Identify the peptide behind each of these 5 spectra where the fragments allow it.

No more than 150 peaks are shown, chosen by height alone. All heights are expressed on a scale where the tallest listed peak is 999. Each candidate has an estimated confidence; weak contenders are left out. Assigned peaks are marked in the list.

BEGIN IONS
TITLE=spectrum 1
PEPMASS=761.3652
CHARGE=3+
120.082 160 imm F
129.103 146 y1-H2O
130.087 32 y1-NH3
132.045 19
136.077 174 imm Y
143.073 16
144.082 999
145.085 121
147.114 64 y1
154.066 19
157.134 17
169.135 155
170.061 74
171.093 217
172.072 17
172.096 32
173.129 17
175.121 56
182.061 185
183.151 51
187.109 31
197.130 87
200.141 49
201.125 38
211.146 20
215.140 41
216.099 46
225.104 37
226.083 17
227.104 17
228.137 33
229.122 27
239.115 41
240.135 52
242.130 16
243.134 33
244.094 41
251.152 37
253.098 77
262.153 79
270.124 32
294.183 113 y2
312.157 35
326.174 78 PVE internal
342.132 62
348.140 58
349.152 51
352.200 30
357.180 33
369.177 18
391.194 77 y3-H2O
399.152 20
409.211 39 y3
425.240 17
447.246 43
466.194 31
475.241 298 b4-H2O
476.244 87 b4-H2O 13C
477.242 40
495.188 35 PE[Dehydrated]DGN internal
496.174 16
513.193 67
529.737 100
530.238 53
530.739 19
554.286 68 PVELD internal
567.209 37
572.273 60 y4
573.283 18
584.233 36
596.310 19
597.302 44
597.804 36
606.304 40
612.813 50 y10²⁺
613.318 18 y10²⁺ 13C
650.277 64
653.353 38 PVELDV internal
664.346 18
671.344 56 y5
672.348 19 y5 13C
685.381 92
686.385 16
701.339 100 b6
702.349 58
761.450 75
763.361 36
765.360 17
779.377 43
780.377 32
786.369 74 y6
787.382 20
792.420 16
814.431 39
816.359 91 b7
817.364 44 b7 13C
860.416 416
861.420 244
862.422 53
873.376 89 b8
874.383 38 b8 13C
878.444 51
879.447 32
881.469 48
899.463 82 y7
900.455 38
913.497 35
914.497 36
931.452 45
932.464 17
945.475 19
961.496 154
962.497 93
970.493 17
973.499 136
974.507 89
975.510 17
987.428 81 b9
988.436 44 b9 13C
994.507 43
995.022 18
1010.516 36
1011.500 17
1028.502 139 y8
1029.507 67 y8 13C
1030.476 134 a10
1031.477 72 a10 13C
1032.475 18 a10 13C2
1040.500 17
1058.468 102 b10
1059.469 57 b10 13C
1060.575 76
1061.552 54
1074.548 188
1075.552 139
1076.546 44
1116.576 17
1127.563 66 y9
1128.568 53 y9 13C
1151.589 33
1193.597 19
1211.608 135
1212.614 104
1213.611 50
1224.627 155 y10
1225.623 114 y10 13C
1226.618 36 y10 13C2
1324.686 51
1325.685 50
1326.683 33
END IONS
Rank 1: M[Oxidation]VFVPE[Dehydrated]DGNAPVELDVYDFK (confidence 35%); else M[Oxidation]VFVPED[Dehydrated]GNAPVELDVYDFK (confidence 20%); else another sequence or form (confidence 45%)
Too few site-determining ions to place the modification firmly.

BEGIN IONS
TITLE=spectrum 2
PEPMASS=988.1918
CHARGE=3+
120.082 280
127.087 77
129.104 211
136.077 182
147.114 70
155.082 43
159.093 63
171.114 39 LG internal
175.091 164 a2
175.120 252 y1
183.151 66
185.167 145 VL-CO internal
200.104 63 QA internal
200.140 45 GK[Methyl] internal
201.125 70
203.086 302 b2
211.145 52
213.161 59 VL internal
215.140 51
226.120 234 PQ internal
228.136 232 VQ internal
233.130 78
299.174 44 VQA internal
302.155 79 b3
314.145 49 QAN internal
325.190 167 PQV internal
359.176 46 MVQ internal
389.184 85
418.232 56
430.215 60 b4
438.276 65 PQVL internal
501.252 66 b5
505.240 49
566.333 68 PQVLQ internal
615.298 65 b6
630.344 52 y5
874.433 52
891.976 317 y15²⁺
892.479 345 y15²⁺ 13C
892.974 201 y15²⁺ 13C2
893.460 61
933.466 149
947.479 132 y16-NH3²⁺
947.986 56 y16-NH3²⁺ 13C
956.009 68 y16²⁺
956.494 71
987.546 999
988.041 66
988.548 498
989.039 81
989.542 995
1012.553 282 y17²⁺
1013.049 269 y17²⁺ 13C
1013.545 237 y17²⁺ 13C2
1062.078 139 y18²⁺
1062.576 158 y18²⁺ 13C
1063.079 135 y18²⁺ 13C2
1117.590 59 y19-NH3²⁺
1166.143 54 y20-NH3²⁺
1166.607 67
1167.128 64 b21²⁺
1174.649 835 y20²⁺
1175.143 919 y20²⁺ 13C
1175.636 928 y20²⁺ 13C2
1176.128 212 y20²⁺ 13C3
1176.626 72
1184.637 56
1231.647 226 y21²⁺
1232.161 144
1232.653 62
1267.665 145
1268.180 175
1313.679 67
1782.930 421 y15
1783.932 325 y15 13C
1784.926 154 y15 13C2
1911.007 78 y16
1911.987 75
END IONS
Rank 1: AMVQANPQVLQPMLQELGK[Methyl]QNPNLMR (confidence 60%); else AMVQANPQVLQPMLQE[Methyl]LGKQNPNLMR (confidence 20%); else another sequence or form (confidence 20%)
Too few site-determining ions to place the modification firmly.

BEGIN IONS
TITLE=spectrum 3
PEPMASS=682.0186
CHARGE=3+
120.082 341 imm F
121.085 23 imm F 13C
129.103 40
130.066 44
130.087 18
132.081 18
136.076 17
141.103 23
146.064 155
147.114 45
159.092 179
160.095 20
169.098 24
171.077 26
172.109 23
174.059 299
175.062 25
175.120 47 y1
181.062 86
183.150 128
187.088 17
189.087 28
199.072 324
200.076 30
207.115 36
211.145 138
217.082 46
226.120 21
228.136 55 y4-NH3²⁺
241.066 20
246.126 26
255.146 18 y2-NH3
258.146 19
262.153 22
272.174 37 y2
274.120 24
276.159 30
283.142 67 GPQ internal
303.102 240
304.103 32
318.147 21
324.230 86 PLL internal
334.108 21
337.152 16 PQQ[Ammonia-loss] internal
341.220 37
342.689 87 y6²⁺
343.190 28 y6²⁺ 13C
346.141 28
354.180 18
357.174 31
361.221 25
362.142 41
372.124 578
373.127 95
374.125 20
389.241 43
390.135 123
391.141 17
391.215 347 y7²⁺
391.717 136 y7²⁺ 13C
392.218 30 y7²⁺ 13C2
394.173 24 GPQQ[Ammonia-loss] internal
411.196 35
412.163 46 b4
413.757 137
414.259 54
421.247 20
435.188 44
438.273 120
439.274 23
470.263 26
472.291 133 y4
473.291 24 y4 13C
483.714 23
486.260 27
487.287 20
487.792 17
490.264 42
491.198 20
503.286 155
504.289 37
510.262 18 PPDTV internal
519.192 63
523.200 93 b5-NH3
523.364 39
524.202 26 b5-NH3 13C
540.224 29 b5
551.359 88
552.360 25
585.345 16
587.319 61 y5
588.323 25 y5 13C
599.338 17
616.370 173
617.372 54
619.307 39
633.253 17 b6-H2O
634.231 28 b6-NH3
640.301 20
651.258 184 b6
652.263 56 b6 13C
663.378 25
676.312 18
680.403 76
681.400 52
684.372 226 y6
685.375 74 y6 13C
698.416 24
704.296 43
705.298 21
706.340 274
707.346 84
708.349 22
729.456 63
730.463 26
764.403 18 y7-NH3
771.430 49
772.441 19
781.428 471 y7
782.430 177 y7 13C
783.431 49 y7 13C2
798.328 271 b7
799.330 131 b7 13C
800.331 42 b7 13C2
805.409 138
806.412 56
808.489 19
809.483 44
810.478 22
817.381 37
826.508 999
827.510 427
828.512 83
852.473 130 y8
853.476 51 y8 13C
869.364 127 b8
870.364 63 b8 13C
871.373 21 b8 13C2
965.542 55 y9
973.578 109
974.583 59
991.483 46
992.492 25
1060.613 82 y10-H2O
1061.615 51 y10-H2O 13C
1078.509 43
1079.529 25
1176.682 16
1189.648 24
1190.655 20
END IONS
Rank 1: C[Carbamidomethyl]PGPQQ[Ammonia-loss]FAPLLAPPDTVPR (confidence 50%); else C[Carbamidomethyl]PGPQ[Ammonia-loss]QFAPLLAPPDTVPR (confidence 25%); else another sequence or form (confidence 25%)
Too few site-determining ions to place the modification firmly.

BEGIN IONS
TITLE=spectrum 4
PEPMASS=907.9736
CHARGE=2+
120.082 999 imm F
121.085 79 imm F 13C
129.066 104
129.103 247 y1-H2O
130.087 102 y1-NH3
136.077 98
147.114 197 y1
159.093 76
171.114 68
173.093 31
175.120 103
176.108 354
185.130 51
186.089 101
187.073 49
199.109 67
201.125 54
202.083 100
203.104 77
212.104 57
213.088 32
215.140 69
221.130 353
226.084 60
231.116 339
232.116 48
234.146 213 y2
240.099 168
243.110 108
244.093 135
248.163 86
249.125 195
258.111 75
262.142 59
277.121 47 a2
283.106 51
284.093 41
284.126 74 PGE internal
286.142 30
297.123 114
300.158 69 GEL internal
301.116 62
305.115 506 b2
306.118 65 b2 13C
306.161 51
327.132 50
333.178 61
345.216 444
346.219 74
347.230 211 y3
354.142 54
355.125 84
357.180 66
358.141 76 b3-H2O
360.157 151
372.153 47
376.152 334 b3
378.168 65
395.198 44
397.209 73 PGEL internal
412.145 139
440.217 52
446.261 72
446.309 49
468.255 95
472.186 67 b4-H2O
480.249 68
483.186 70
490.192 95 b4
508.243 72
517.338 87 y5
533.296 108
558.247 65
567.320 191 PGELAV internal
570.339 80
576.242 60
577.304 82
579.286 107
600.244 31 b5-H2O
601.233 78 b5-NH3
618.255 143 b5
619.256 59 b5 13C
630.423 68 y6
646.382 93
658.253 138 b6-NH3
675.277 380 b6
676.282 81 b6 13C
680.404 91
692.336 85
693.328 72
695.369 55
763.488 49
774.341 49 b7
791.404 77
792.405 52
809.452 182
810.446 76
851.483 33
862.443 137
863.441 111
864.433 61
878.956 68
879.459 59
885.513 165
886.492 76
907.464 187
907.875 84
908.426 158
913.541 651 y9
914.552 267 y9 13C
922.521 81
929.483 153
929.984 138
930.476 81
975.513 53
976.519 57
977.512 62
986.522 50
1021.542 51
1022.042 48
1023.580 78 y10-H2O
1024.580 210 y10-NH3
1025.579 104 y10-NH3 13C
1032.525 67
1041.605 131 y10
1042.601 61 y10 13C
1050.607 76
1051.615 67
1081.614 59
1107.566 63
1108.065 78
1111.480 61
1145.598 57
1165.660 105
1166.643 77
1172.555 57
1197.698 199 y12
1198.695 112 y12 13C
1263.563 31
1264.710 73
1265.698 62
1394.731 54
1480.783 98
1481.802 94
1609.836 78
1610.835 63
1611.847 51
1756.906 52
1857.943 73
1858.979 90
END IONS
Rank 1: [Formyl]-EFANQGVQPGELAVISK (confidence 90%)
Formula: C80H127N21O27

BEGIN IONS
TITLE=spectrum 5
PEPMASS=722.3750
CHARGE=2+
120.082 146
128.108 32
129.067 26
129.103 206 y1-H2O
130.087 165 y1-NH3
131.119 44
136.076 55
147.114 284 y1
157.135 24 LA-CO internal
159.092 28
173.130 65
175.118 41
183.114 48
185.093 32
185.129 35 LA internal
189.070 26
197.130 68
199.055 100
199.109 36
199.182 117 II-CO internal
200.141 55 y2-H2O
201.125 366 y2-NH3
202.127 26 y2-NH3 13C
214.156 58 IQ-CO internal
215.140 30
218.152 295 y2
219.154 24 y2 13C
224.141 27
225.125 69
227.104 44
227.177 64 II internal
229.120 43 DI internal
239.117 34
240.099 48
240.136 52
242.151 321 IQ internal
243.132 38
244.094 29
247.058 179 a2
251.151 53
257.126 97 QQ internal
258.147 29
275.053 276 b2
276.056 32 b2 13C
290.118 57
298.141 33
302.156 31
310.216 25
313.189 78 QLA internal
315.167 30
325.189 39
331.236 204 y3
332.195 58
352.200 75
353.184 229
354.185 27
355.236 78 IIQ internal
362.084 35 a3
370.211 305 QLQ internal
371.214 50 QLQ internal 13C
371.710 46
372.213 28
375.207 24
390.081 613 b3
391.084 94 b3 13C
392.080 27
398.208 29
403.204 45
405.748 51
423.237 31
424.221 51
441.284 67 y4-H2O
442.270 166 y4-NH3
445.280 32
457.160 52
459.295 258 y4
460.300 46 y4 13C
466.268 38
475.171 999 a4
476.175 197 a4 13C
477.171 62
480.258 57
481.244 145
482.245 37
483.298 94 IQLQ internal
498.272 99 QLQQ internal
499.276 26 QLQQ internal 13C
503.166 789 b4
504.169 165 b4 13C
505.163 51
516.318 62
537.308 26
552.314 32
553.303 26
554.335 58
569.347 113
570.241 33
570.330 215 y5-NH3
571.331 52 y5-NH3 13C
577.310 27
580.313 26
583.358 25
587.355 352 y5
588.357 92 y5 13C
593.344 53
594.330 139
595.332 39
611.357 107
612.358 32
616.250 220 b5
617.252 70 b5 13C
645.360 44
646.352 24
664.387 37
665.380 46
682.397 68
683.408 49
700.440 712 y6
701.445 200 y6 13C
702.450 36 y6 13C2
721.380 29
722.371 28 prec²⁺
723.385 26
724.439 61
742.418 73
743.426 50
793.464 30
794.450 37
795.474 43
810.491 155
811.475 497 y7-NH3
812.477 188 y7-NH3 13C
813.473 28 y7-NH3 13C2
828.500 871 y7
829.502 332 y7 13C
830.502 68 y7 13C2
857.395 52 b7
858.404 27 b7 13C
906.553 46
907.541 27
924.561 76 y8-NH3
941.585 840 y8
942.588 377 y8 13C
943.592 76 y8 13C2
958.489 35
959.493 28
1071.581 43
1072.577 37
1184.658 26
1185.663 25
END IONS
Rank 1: C[Pyro-carbamidomethyl]MDIIQLQQLAK (confidence 50%); else C[Pyro-carbamidomethyl]MDILQLQQLAK (confidence 25%); else another sequence or form (confidence 25%)
The sequence fits with Ile and with Leu.

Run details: The specimen is from Arabidopsis thaliana. Digestion was done with trypsin. The data come from Q Exactive.